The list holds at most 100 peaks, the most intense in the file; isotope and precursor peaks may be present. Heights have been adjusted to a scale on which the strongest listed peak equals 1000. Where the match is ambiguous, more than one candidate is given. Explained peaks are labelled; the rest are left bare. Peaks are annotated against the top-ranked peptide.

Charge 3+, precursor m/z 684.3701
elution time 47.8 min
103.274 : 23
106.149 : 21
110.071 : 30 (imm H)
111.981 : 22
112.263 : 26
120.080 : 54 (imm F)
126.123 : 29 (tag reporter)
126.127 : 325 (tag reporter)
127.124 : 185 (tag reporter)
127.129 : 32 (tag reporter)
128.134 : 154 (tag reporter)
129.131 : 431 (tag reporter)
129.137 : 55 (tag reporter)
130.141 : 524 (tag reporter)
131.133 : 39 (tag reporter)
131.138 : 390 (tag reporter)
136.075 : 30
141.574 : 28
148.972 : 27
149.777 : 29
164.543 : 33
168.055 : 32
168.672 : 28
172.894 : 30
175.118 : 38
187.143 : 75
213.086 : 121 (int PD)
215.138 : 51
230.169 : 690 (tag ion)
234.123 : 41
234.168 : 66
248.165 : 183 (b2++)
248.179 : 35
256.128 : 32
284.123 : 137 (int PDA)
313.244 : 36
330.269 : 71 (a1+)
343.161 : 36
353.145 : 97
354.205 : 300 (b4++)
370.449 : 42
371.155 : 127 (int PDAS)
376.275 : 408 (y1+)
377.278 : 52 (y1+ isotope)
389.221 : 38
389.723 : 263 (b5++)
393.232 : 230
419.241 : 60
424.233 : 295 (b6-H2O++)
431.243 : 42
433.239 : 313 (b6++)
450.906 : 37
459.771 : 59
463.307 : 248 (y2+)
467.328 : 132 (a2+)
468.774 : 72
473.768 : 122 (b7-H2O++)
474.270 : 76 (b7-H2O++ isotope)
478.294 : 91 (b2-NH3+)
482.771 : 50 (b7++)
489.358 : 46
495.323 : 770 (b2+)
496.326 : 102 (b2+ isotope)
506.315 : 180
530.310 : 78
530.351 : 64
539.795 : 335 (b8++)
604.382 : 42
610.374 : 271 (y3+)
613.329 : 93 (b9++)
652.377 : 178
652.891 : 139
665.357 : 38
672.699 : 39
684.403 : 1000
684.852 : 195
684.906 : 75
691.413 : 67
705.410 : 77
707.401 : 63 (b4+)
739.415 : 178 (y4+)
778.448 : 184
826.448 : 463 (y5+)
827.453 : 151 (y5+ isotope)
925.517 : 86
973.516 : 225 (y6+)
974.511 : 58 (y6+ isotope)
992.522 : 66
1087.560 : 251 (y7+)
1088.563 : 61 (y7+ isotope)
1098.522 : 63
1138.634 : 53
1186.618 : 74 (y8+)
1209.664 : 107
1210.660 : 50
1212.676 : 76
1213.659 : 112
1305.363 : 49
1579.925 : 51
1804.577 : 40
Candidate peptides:
  [TMT6plex]-KHPDASVNFSEFSK[TMT6plex]	uncertain
  K[TMT6plex]HPDASVNFSEFSK[TMT6plex]	uncertain
The doubt is over which residue is modified.
Precursor neutral mass: 2050.088 Da

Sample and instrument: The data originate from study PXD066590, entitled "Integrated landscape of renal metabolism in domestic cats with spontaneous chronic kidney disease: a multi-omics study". The sample material stems from Felis catus. Sample conditions: material: kidney cortex. Digestion enzyme: trypsin. MS/MS acquired on Orbitrap Fusion Lumos.